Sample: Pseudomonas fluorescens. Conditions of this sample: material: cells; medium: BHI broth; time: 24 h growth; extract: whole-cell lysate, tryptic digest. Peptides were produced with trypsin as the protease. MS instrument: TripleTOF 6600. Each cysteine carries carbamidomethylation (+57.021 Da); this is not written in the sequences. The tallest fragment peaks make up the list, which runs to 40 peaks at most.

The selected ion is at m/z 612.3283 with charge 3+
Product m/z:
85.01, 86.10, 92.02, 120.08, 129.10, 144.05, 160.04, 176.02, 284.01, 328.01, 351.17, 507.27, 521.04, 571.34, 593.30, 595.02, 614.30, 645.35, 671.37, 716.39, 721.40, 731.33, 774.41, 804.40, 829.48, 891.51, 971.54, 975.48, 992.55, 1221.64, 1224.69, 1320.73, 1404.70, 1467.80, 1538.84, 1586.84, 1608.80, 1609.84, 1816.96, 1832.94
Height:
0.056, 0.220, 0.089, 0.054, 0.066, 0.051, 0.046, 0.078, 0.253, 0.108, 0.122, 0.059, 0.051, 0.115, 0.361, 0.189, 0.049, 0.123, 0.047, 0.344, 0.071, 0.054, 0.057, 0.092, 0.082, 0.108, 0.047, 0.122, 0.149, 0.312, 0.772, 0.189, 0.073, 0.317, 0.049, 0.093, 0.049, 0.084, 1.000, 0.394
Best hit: QPAAFTNLTGLKPTYGR
Estimated confidence: very high
Competing matches: none close
Mods: none
Elemental formula: C83H131N23O24
Calculated mass: 1833.9737 Da
Precursor error: -5.8 ppm
Intensity explained: 38%
Bond coverage: 7 of 16
Protein: Glutamyl-tRNA(Gln) amidotransferase subunit A (gatA, Q3KI27)
Location: 178-194
Measured neutral mass: 1833.963 Da
Marked peaks:
| m/z | ion |
|---|---|
| 593.30 | y5 |
| 721.40 | y6 |
| 891.51 | y8 |
| 992.55 | y9 |
| 1320.73 | y12 |
| 1467.80 | y13 |
| 1538.84 | y14 |
| 351.17 | b4-NH3 |
| 1224.69 | b12-H2O |
| 1586.84 | b15-NH3 |
| 86.10 | imm L/I |
| 120.08 | imm F |